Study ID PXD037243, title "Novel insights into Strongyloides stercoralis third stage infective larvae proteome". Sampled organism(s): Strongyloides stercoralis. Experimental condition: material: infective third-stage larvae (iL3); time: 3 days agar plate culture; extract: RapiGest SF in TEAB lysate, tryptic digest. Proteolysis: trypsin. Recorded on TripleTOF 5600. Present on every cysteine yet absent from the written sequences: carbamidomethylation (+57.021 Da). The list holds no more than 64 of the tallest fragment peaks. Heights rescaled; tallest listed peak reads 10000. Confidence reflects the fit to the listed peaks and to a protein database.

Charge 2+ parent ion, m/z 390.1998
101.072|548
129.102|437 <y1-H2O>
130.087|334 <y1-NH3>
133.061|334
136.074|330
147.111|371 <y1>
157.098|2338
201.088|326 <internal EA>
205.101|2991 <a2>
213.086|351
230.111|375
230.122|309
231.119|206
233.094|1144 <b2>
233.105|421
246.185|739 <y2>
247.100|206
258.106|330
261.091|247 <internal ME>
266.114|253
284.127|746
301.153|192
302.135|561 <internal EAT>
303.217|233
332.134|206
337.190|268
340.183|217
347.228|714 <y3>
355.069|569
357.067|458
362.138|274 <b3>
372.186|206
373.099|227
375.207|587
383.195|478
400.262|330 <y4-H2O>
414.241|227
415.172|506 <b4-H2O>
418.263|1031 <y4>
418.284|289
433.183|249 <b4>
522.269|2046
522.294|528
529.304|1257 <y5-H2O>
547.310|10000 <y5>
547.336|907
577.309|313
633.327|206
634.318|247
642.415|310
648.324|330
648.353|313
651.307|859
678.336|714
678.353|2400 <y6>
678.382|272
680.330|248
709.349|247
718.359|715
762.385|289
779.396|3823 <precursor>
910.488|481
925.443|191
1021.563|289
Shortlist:
1) TMEATVK (confidence 90%)
Mods: none | Chemical formula: C32H58N8O12S | Monoisotopic mass: 778.3895 Da | Error: -5.7 ppm | Intensity explained: 58% | Residues the ladder does not order: none